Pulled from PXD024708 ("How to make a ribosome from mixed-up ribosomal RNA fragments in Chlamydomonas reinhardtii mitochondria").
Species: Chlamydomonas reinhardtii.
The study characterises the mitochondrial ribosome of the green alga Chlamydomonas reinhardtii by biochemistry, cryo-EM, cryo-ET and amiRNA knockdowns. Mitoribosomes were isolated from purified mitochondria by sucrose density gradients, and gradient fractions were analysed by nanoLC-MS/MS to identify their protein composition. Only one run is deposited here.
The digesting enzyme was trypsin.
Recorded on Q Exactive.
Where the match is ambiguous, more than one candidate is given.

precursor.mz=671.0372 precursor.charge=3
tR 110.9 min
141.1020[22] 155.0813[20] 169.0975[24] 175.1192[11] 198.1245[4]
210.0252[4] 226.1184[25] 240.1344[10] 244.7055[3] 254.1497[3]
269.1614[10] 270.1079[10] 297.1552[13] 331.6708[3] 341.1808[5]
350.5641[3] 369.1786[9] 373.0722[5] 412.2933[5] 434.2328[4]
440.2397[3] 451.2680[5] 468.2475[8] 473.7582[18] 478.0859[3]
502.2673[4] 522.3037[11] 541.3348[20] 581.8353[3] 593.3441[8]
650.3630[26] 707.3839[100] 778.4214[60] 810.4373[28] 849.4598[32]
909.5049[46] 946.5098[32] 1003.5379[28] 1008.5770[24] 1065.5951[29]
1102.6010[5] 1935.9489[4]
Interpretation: KGLLEPGDVVGPAAGGAAYLR
Match probability: 0.99
Chemical formula: C90H147N25O27; Monoisotopic mass: 2010.0898 Da; Share of listed intensity explained: 92%; Bonds covered: 14 of 20; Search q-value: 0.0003; Species: Chlamydomonas reinhardtii; Measured neutral mass: 2010.090 Da; Order not shown by the fragments: K1-L4, P6-D8, Y19-L20
Assigned peaks:
141.1020[22](b(3)-H2O^2) 155.0813[20](PG internal) 169.0975[24](b(2)-NH3) 175.1192[11](y(1)) 198.1245[4](?)
210.0252[4](?) 226.1184[25](GPA internal) 240.1344[10](PAA internal) 244.7055[3](?) 254.1497[3](VGP internal)
269.1614[10](?) 270.1079[10](PGD internal) 297.1552[13](GPAA internal) 331.6708[3](?) 341.1808[5](?)
350.5641[3](?) 369.1786[9](PGDV internal) 373.0722[5](?) 412.2933[5](b(4)) 434.2328[4](?)
440.2397[3](?) 451.2680[5](y(3)) 468.2475[8](PGDVV internal) 473.7582[18](y(10)^2) 478.0859[3](?)
502.2673[4](y(11)^2) 522.3037[11](y(4)) 541.3348[20](b(5)) 581.8353[3](?) 593.3441[8](y(5))
650.3630[26](y(6)) 707.3839[100](y(7)) 778.4214[60](y(8)) 810.4373[28](b(8)) 849.4598[32](y(9))
909.5049[46](b(9)) 946.5098[32](y(10)) 1003.5379[28](y(11)) 1008.5770[24](b(10)) 1065.5951[29](b(11))
1102.6010[5](y(12)) 1935.9489[4](?)